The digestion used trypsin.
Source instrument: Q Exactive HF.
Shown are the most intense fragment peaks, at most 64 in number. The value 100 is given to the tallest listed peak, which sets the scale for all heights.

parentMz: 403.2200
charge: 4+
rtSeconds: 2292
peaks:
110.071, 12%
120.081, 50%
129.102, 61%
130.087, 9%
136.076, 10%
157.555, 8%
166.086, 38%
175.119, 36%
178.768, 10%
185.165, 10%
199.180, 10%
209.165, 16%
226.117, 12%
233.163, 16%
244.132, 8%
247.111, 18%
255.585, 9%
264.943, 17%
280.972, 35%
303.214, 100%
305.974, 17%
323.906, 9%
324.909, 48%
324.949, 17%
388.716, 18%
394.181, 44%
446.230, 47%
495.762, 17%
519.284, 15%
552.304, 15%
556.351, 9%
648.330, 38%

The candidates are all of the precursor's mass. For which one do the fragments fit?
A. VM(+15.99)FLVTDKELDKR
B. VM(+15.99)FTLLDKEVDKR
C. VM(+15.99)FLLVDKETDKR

C fits best.

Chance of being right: 99%
Peak labels: {"175.12": "y1", "303.21": "y2", "519.28": "y4", "648.33": "y5", "388.72": "y6++", "446.23": "y7++", "495.76": "y8++", "552.30": "y9++", "247.11": "b2", "394.18": "b3", "556.35": "b5-CH4SO", "120.08": "imm F"}